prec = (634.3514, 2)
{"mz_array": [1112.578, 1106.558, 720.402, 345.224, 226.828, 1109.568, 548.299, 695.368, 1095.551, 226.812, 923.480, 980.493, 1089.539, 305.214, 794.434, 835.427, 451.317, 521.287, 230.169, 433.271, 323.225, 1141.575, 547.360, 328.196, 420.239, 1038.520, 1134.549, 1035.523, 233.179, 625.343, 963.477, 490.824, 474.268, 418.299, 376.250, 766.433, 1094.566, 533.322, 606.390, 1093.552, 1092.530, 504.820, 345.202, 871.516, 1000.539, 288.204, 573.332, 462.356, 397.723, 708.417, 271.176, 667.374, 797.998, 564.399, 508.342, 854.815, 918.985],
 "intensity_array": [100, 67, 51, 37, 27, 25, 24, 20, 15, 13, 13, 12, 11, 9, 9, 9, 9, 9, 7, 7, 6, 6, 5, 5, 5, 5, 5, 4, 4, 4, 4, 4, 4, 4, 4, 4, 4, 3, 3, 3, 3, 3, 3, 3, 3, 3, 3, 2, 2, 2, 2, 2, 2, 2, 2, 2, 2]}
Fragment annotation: 271.176 y2-NH3 | 288.204 y2 | 305.214 tag ion | 328.196 y3-NH3 | 345.224 y3 | 433.271 b1 | 474.268 y4 | 548.299 b2 | 573.332 y5 | 625.343 prec-H2O++ | 667.374 a3 | 695.368 b3 | 720.402 y6 | 794.434 b4 | 835.427 y7 | 923.480 b5 | 963.477 b6-NH3 | 980.493 b6
Call: (tmtpro)-QDFVEGIR, near certain
Chemical formula: C50[13C]7H91N13[15N]2O17 | Mass error: -0.8 ppm | Explained intensity: 36% | Precursor neutral mass: 1266.688 Da | Stretches of unproven order: I7-R8

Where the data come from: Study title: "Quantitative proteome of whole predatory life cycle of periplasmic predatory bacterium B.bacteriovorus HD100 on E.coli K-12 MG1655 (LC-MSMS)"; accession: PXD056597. In terms of species, the sample is from Bdellovibrio bacteriovorus HD100. Sample details: strain: HD100 and K-12 MG1655; material: cell pellet; genotype: wild type; medium: Ca/HEPES buffer. For digestion, trypsin was used. Acquired on Orbitrap Fusion Lumos.